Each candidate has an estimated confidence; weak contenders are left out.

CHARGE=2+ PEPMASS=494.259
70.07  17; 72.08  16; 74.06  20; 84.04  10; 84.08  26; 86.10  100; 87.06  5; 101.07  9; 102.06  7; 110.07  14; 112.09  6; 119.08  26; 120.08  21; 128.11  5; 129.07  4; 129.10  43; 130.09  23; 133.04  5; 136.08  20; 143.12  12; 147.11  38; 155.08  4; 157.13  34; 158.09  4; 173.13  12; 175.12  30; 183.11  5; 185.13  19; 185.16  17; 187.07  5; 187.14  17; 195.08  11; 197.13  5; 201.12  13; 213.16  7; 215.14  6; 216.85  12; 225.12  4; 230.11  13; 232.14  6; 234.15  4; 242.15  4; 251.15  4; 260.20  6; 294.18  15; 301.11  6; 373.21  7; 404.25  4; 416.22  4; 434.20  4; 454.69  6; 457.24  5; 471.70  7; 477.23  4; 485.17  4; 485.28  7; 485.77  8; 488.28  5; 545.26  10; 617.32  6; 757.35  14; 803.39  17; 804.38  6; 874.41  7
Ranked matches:
- LAGEEEALR 99%
Mods: none; Chemical formula: C41H70N12O16; Matched intensity: 31%; Cleavages seen: 6 of 8; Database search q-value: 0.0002; From protein: RanBP-type and C3HC4-type zinc finger-containing protein 1 (Rbck1, Q9WUB0); Species: Mus musculus; Neutral mass: 986.503 Da; Order not shown by the fragments: E6-L8
Fragment ions:
70.07  17 "?"; 72.08  16 "?"; 74.06  20 "?"; 84.04  10 "immonium E-H2O"; 84.08  26 "?"; 86.10  100 "immonium L/I"; 87.06  5 "?"; 101.07  9 "?"; 102.06  7 "immonium E"; 110.07  14 "?"; 112.09  6 "immonium R-NH3"; 119.08  26 "?"; 120.08  21 "?"; 128.11  5 "?"; 129.07  4 "?"; 129.10  43 "?"; 130.09  23 "?"; 133.04  5 "?"; 136.08  20 "?"; 143.12  12 "?"; 147.11  38 "?"; 155.08  4 "?"; 157.13  34 "a2"; 158.09  4 "y1-NH3"; 173.13  12 "?"; 175.12  30 "y1"; 183.11  5 "?"; 185.13  19 "b2"; 185.16  17 "?"; 187.07  5 "?"; 187.14  17 "?"; 195.08  11 "?"; 197.13  5 "?"; 201.12  13 "?"; 213.16  7 "?"; 215.14  6 "?"; 216.85  12 "?"; 225.12  4 "?"; 230.11  13 "?"; 232.14  6 "?"; 234.15  4 "?"; 242.15  4 "b3"; 251.15  4 "?"; 260.20  6 "?"; 294.18  15 "?"; 301.11  6 "?"; 373.21  7 "?"; 404.25  4 "?"; 416.22  4 "?"; 434.20  4 "?"; 454.69  6 "?"; 457.24  5 "?"; 471.70  7 "?"; 477.23  4 "?"; 485.17  4 "?"; 485.28  7 "?"; 485.77  8 "?"; 488.28  5 "y4"; 545.26  10 "?"; 617.32  6 "y5"; 757.35  14 "?"; 803.39  17 "y7"; 804.38  6 "?"; 874.41  7 "y8"

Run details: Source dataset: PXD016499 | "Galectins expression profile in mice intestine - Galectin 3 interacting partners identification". The biological source of the sample is Mus musculus. The sample: strain: C57BL/6; material: jejunum enterocytes. Digestion of the proteins employed trypsin. The fragmentation method was HCD.